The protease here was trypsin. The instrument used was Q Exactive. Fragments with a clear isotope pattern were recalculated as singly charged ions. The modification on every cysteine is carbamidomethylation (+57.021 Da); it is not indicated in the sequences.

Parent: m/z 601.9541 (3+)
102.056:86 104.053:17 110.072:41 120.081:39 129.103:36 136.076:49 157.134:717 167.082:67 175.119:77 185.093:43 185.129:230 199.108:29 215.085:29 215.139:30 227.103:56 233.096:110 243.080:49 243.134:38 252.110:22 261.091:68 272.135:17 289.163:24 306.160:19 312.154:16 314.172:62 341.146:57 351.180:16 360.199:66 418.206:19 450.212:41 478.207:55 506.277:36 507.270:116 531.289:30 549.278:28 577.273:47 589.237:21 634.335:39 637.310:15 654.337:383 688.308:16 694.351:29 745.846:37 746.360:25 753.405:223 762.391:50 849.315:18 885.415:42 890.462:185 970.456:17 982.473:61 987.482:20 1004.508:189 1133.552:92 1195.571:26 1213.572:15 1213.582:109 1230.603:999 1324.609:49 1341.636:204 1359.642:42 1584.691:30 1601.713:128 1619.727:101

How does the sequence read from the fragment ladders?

A neutral mass of 1802.840 Da follows from the precursor at m/z 601.9541 with charge 3+.

y fragments, read from the C-terminus, starting with one water and one proton (19.018):
y1 175.119: +156.101 = R
y2 289.163: +114.044 = N
y3 360.199: +71.036 = A
y4 507.270: +147.071 = F
y5 654.337: +147.067 = F
y6 753.405: +99.068 = V
y7 890.462: +137.057 = H
y8 1004.508: +114.046 = N
y9 1133.552: +129.044 = E
y10 1230.603: +97.051 = P
y11 1359.642: +129.039 = E
y13 1619.727: +260.085 = a mass that would fit E + M
MH+ exceeds the last y ion by 184.12, corresponding to a mass that would fit A + L/I

b series, read from the N-terminus, starting from a proton (1.007):
b2 185.129: +184.122 = a mass that would fit A + L/I
b3 314.172: +129.043 = E

Given the precursor mass, the b ion at 314.172 and the y ion at 1359.642 break bonds that are 131.04 apart: M

These steps get as far as [gap 184.122]EMEPENHVFFANR, leaving the gaps open.

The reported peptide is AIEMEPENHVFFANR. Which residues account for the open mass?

AI weighs 184.121, for the gap of 184.122.
Whole peptide: calculated 1802.841 Da, measured 1802.840.

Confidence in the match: near certain
Peaks accounted for: imm(E) at 102.056, imm(M) at 104.053, imm(H) at 110.072, imm(F) at 120.081, a2 at 157.134, y1 at 175.119, b2 at 185.129, internal-EP-CO at 199.108, internal-IE-CO at 215.139, internal-EP at 227.103, internal-EM-CO at 233.096, internal-EM-H2O at 243.080, internal-IE at 243.134, internal-NH at 252.110, internal-EM at 261.091, y2-NH3 at 272.135, y2 at 289.163, b3 at 314.172, internal-PEN at 341.146, internal-NHV at 351.180, y3 at 360.199, internal-PENH at 478.207, y4 at 507.270, internal-PENHV at 577.273, y5-NH3 at 637.310, y5 at 654.337, y12^2+ at 745.846, y6 at 753.405, y7 at 890.462, y8-NH3 at 987.482, y8 at 1004.508, y9 at 1133.552, y10-NH3 at 1213.572, y10 at 1230.603, y11-H2O at 1341.636, y11 at 1359.642, y13-H2O at 1601.713, y13 at 1619.727